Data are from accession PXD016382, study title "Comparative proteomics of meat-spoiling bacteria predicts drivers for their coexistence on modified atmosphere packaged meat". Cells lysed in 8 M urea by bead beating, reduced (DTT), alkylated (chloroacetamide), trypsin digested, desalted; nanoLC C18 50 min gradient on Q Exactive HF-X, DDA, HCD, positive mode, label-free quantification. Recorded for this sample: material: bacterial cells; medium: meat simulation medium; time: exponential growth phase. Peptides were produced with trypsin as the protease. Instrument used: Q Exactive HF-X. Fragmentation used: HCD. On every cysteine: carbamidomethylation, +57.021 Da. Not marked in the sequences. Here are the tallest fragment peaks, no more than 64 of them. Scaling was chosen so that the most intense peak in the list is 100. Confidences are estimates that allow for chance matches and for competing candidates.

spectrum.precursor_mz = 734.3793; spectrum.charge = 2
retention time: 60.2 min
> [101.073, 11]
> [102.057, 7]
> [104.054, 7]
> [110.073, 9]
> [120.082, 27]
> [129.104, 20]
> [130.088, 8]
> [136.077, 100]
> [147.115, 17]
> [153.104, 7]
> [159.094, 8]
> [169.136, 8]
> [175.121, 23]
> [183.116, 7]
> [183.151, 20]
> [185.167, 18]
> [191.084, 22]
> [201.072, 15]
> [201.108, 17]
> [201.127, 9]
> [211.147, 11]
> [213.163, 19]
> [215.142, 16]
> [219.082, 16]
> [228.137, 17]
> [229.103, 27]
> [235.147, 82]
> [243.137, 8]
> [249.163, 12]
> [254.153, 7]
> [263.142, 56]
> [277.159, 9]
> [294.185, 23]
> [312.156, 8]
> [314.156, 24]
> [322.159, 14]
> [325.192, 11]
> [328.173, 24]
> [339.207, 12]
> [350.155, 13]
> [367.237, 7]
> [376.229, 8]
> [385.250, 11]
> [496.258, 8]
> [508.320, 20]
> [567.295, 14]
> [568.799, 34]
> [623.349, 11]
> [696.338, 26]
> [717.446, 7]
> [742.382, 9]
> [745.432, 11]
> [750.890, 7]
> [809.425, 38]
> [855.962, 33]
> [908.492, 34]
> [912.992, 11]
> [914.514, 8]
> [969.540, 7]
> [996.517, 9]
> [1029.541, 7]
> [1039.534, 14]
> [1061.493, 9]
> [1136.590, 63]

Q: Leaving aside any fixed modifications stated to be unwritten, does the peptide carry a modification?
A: No, there is none to report.

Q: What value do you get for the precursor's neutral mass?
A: The neutral mass is 1466.744 Da, from (m/z − 1.00728) × 2.

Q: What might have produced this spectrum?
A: MSLPMVIEAYASR
Certainty: confident, 99%

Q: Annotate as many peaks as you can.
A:
imm. E	102.057
imm. M	104.054
imm. Y	136.077
y1	175.121
a2	191.084
b2-H2O	201.072
b2	219.082
b3-H2O	314.156
internal PMV	328.173
y4	496.258
y5	567.295
y10²⁺	568.799
y6	696.338
y7	809.425
y8	908.492
y9	1039.534
y10	1136.590

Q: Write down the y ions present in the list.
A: y1, y4, y5, y6, y7, y8, y9 and y10.